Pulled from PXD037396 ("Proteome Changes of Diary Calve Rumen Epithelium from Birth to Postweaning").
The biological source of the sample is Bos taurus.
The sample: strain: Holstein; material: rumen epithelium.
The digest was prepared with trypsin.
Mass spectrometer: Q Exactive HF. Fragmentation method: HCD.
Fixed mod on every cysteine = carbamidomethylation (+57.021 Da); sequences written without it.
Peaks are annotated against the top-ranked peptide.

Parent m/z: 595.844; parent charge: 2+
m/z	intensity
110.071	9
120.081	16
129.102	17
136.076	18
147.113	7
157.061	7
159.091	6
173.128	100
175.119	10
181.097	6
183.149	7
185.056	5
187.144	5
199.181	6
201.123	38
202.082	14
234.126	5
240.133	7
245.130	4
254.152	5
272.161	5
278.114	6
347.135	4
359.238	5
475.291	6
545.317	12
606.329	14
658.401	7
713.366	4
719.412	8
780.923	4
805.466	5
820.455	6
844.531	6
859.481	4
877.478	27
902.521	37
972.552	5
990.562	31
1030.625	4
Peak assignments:
* 129.102 = y1-H2O
* 147.113 = y1
* 173.128 = a2
* 201.123 = b2
* 245.130 = IM internal
* 254.152 = LGT-H2O internal
* 272.161 = LGT internal
* 475.291 = y4
* 545.317 = y10²⁺
* 606.329 = y5
* 719.412 = y6
* 820.455 = y7
* 859.481 = y8-H2O
* 877.478 = y8
* 972.552 = y9-H2O
* 990.562 = y9
Top candidate: TVLGTIMNTIK
ID confidence: 99%
Lower-ranked matches: nothing close
Calculated mass: 1189.6740 Da; Bonds covered: 8 of 10; Protein match: peptidylprolyl isomerase (FKBP15, A0AAA9TG77); Residues: 911-921; Taxon: Bos taurus; Precursor neutral mass: 1189.673 Da; Order not fixed by the main ion series: N8-I10